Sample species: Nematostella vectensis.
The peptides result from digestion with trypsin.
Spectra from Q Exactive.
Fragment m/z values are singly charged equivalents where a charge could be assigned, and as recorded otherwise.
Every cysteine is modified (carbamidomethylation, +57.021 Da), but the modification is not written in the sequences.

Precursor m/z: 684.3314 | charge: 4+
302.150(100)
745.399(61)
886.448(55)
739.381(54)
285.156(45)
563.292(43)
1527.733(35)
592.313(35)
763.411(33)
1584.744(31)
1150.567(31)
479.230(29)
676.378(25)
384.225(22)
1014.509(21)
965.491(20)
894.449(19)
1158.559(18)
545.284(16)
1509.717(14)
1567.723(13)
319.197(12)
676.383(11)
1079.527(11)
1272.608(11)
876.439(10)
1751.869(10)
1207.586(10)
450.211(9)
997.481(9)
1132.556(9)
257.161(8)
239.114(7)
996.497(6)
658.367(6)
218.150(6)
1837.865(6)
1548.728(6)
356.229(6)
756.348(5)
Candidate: HTGPGILSMANAGPGTNGSQFFLCTAK, confident, 99%
PTMs: only the fixed ones; Calculated monoisotopic mass: 2733.3003 Da; Matched intensity: 75%; Backbone bonds with an ion: 19 of 26; Protein match: Peptidyl-prolyl cis-trans isomerase (NEMVEDRAFT_v1g237586, A7SXN2); Protein positions: 91-117
Explained peaks:
| m/z | ion |
|---|---|
| 218.150 | y2 +AK |
| 319.197 | y3 +T |
| 479.230 | y4 +C |
| 592.313 | y5 +L |
| 739.381 | y6 +F |
| 886.448 | y7 +F |
| 1014.509 | y8 +Q |
| 1158.559 | y10 +GS |
| 1272.608 | y11 +N |
| 1527.733 | y14 +PGT |
| 1584.744 | y15 +G |
| 239.114 | b2 +HT |
| 450.211 | b5 +GPG |
| 563.292 | b6 +I |
| 676.378 | b7 +L |
| 763.411 | b8 +S |
| 894.449 | b9 +M |
| 965.491 | b10 +A |
| 1079.527 | b11 +N |
| 1150.567 | b12 +A |
| 1207.586 | b13 +G |
| 996.497 | y8-H2O |
| 997.481 | y8-NH3 |
| 1509.717 | y14-H2O |
| 1567.723 | y15-NH3 |
| 545.284 | b6-H2O |
| 658.367 | b7-H2O |
| 745.399 | b8-H2O |
| 876.439 | b9-H2O |
| 1132.556 | b12-H2O |